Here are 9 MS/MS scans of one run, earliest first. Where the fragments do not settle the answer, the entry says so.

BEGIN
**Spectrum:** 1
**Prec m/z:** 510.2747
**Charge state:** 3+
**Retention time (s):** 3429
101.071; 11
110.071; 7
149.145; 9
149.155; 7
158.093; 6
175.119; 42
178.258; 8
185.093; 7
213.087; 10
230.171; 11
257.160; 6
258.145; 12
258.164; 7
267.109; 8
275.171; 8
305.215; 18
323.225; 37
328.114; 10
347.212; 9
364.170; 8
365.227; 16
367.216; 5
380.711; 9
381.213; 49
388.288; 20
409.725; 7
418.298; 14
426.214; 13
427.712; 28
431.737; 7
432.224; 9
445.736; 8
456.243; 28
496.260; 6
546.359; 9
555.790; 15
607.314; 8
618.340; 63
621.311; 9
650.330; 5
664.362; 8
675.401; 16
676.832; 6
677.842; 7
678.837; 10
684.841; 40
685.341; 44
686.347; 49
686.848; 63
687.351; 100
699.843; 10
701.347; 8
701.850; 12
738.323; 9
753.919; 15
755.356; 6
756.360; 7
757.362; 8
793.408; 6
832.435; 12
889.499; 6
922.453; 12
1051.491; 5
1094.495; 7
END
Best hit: [+304.2071]-IQEVDAQMLR and a sodium ion in place of a proton (+21.982 Da), position not fixed by the fragments - fairly high, 90%
Assigned peaks: 101.071 -> Imm-Q, 158.093 -> y1-NH3, 175.119 -> y1, 305.215 -> tag ion, 418.298 -> b1, 427.712 -> y7(2+), 546.359 -> b2, 618.340 -> y5, 675.401 -> b3, 738.323 -> y6-NH3, 755.356 -> y6, 1094.495 -> y9-NH3

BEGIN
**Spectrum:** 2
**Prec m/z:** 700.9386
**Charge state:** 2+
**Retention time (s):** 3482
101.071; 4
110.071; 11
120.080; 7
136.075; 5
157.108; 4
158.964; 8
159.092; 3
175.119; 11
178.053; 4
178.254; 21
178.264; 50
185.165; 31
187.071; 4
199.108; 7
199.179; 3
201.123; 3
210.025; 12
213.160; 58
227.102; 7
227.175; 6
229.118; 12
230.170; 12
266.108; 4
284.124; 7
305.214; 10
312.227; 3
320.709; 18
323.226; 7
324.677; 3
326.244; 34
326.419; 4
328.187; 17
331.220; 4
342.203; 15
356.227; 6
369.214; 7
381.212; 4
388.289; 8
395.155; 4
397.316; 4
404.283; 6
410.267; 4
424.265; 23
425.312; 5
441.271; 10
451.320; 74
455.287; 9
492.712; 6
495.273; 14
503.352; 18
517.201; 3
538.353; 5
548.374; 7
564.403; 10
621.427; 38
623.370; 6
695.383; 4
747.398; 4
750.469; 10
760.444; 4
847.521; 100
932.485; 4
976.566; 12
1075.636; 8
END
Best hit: VLIVEPEGIK[+304.2071] - high, 99%
Assigned peaks: 185.165 -> a2, 187.071 -> internal EG, 199.108 -> internal EP-CO, 199.179 -> internal LI-CO, 201.123 -> internal VE-CO, 213.160 -> b2, 227.102 -> internal EP, 227.175 -> internal LI, 229.118 -> internal VE, 284.124 -> internal PEG, 305.214 -> tag ion, 326.244 -> b3, 342.203 -> internal IVE, 397.316 -> a4, 424.265 -> y5(2+), 425.312 -> b4, 451.320 -> y1, 455.287 -> internal LIVE, 564.403 -> y2, 621.427 -> y3, 750.469 -> y4, 847.521 -> y5, 976.566 -> y6, 1075.636 -> y7

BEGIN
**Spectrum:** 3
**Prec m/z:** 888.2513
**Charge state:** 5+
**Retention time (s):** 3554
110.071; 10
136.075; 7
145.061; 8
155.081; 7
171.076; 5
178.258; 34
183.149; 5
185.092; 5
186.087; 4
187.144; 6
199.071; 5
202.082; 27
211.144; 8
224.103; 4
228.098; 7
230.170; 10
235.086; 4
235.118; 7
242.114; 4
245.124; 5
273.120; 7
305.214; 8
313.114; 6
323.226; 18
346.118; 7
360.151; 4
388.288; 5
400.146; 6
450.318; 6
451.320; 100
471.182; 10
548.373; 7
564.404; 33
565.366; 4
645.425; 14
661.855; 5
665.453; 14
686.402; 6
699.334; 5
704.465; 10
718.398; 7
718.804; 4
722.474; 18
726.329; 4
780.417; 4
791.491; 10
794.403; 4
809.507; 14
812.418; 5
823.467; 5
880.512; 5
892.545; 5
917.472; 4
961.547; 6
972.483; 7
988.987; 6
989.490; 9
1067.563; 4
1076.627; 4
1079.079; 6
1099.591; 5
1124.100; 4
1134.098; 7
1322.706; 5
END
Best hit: [+304.2071]-SGGASEPLLPHQPSLETQLYC[+57.0215]GQAEGGSEGPSTSGTLK[+304.2071] with an M+1 precursor - low, 60%
Assigned peaks: 110.071 -> Imm-H, 136.075 -> Imm-Y, 186.087 -> internal GGA, 202.082 -> internal GGS, 224.103 -> internal GPS-H2O, 242.114 -> internal GPS, 273.120 -> internal GGAS, 305.214 -> tag ion, 346.118 -> internal C[+57.0215]GQ, 451.320 -> y1, 564.404 -> y2, 665.453 -> y3, 686.402 -> internal PLLPHQ, 704.465 -> y4-H2O, 722.474 -> y4, 791.491 -> y5-H2O, 809.507 -> y5, 892.545 -> y6-H2O, 1067.563 -> b18(2+), 1076.627 -> y8-H2O, 1124.100 -> b19(2+)

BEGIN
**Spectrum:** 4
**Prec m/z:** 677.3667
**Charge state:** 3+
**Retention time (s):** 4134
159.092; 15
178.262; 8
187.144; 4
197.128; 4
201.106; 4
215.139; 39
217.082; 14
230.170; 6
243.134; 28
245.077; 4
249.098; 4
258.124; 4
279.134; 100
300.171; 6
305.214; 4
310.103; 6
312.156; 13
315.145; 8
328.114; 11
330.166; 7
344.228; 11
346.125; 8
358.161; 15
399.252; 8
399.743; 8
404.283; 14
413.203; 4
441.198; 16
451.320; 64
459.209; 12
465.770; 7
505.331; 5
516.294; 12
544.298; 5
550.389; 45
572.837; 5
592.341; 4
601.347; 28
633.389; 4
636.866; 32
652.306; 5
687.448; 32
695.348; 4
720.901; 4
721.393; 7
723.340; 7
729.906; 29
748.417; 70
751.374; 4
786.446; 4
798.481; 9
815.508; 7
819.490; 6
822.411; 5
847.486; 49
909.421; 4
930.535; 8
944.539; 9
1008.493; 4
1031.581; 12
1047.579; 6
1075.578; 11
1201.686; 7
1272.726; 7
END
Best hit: LEDTLWAGLTDQHVK[+304.2071] - high, 99%
Assigned peaks: 159.092 -> Imm-W, 215.139 -> a2, 217.082 -> internal DT, 243.134 -> b2, 245.077 -> internal ED, 258.124 -> internal WA, 300.171 -> internal LW, 305.214 -> tag ion, 315.145 -> internal WAG, 328.114 -> internal EDT-H2O, 330.166 -> a3, 344.228 -> y3(2+), 346.125 -> internal EDT, 358.161 -> b3, 399.743 -> y4-NH3(2+), 441.198 -> b4-H2O, 451.320 -> y1, 459.209 -> b4, 465.770 -> y5(2+), 516.294 -> y6(2+), 550.389 -> y2, 572.837 -> y7(2+), 592.341 -> y8-H2O(2+), 601.347 -> y8(2+), 636.866 -> y9(2+), 687.448 -> y3, 720.901 -> y10-H2O(2+), 721.393 -> y10-NH3(2+), 729.906 -> y10(2+), 786.446 -> y11(2+), 798.481 -> y4-NH3, 815.508 -> y4, 930.535 -> y5, 1031.581 -> y6, 1201.686 -> y8, 1272.726 -> y9

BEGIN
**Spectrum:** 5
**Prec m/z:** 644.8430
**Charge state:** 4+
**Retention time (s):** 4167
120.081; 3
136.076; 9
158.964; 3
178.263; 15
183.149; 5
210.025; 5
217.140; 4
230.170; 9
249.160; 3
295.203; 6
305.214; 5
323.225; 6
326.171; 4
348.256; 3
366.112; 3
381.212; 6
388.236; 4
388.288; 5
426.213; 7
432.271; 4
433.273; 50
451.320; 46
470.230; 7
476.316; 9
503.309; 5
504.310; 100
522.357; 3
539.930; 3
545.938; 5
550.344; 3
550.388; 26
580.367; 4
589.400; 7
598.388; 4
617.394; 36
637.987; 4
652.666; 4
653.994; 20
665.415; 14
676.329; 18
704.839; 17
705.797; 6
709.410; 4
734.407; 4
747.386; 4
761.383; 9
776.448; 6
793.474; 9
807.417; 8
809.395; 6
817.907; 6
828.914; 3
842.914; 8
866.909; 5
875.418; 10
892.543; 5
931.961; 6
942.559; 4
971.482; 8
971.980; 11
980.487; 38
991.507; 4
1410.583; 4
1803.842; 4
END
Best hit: unidentified

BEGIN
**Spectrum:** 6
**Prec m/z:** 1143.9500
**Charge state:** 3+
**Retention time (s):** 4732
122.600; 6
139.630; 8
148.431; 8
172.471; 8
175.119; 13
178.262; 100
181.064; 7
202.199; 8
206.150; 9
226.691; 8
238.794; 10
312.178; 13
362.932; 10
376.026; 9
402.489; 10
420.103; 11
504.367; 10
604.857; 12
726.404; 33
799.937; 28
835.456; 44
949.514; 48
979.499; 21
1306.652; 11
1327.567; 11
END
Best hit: [+304.2071]-QK[+304.2071]EVN[+0.9840]ENFAIDLIAQQPVNEVEHR - medium, 65%; alternatively [+304.2071]-Q[+0.9840]K[+304.2071]EVNENFAIDLIAQQPVNEVEHR - very low, 15%; alternatively [+304.2071]-QK[+304.2071]EVNEN[+0.9840]FAIDLIAQQPVNEVEHR - very low, 10%
Same sequence; the site is what is uncertain.
Assigned peaks, taking the likeliest candidate: 175.119 -> y1, 312.178 -> y2, 604.857 -> b5(2+), 726.404 -> b7(2+), 799.937 -> b8(2+), 835.456 -> b9(2+), 949.514 -> b11(2+), 979.499 -> y8, 1306.652 -> y11

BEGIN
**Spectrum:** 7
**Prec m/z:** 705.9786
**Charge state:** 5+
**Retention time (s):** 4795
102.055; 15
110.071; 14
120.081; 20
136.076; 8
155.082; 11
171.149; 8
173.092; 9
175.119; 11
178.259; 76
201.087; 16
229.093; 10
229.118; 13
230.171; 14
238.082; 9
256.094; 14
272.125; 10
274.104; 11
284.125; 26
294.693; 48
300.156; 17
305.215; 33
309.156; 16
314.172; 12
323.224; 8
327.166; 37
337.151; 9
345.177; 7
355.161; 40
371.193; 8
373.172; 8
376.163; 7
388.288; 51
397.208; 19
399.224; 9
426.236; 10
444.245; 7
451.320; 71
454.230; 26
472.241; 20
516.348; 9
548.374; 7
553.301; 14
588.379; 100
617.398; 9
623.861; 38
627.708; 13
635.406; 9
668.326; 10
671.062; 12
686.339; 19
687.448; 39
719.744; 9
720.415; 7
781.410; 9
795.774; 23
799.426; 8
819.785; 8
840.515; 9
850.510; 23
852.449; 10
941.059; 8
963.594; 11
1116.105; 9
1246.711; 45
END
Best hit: EGSVVVDLAAEAGGNFETTK[+304.2071]PGELYVHK[+304.2071] - high, 99%
Assigned peaks: 102.055 -> a1, 110.071 -> Imm-H, 120.081 -> Imm-F, 136.076 -> Imm-Y, 155.082 -> internal PG, 173.092 -> internal AE-CO, 201.087 -> internal AE, 229.093 -> internal GGN, 229.118 -> internal DL, 256.094 -> b3-H2O, 272.125 -> internal AAE, 274.104 -> b3, 284.125 -> internal PGE, 294.693 -> y2(2+), 300.156 -> internal DLA, 305.215 -> tag ion, 314.172 -> internal VVD, 345.177 -> a4, 355.161 -> b4-H2O, 371.193 -> internal DLAA, 373.172 -> b4, 376.163 -> internal GGNF, 397.208 -> internal PGEL, 399.224 -> internal VDLA, 444.245 -> a5, 451.320 -> y1, 454.230 -> b5-H2O, 472.241 -> b5, 553.301 -> b6-H2O, 588.379 -> y2, 617.398 -> internal TTK[+304.2071]-H2O, 623.861 -> y8(2+), 627.708 -> y11(3+), 635.406 -> internal TTK[+304.2071], 668.326 -> b7-H2O, 686.339 -> b7, 687.448 -> y3, 719.744 -> y13(3+), 781.410 -> b8-H2O, 795.774 -> y16(3+), 799.426 -> b8, 850.510 -> y4, 852.449 -> b9-H2O, 941.059 -> y11(2+), 963.594 -> y5, 1246.711 -> y8

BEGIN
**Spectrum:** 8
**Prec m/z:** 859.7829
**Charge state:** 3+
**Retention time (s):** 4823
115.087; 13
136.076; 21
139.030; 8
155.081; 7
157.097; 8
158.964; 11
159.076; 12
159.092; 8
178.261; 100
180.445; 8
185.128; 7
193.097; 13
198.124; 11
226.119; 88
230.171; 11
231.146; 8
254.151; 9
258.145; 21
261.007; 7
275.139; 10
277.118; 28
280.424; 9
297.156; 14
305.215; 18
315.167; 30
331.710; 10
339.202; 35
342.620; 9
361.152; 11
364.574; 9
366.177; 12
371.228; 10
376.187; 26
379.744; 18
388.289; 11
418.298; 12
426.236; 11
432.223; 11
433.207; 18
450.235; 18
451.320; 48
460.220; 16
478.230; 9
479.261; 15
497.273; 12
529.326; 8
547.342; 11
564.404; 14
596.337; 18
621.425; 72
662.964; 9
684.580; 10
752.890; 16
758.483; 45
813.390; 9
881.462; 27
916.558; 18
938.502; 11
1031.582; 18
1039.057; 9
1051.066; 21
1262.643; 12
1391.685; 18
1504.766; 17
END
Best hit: TGVGYPQLSAVIEC[+57.0215]ADSAHGLK[+304.2071] - high, 99%
Assigned peaks: 136.076 -> Imm-Y, 159.076 -> b2, 258.145 -> b3, 297.156 -> b4-H2O, 305.215 -> tag ion, 315.167 -> b4, 339.202 -> internal PQL, 371.228 -> y4-NH3(2+), 379.744 -> y4(2+), 426.236 -> internal PQLS, 450.235 -> a5, 451.320 -> y1, 460.220 -> b5-H2O, 478.230 -> b5, 497.273 -> internal PQLSA, 564.404 -> y2, 596.337 -> internal PQLSAV, 621.425 -> y3, 752.890 -> y11(2+), 758.483 -> y4, 881.462 -> y14(2+), 916.558 -> y6, 1031.582 -> y7, 1262.643 -> y9, 1391.685 -> y10, 1504.766 -> y11

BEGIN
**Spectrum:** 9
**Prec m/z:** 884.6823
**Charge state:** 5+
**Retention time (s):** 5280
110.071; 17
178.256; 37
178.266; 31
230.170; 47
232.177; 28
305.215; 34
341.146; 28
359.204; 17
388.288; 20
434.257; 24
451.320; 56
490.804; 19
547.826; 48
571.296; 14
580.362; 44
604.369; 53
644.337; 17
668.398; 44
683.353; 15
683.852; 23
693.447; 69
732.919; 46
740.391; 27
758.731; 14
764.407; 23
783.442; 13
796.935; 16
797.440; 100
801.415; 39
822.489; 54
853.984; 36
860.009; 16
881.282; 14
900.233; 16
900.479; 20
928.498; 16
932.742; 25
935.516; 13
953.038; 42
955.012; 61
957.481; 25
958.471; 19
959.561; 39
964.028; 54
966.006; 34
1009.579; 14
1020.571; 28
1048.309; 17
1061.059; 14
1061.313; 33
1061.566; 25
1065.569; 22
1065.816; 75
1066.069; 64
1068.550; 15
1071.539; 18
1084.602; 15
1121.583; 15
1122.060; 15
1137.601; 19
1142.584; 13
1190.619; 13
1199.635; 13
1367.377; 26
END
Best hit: [+304.2071]-ENK[+304.2071]NLQEEISDLTEQLGEGGK[+304.2071]NVHELEK[+304.2071] with a sodium ion in place of a proton (+21.982 Da) (unlocalised) - fairly high, 90%
Assigned peaks: 110.071 -> Imm-H, 305.215 -> tag ion, 434.257 -> b1, 451.320 -> y1, 490.804 -> b3(2+), 547.826 -> b4(2+), 580.362 -> y2, 604.369 -> b5(2+), 668.398 -> b6(2+), 693.447 -> y3, 732.919 -> b7(2+), 797.440 -> b8(2+), 822.489 -> y4, 853.984 -> b9(2+), 860.009 -> y10(2+), 881.282 -> p-NH3(5+), 935.516 -> y11(2+), 955.012 -> b11(2+), 964.028 -> y12(2+), 1020.571 -> y13(2+), 1084.602 -> y14(2+), 1190.619 -> b15(2+), 1199.635 -> y16(2+)

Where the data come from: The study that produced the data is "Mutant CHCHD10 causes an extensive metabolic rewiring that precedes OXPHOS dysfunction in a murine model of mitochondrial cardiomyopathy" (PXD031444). The sample was prepared from Mus musculus. The sample: material: heart. The peptides result from digestion with trypsin. Data were collected with HCD fragmentation on Orbitrap Fusion Lumos.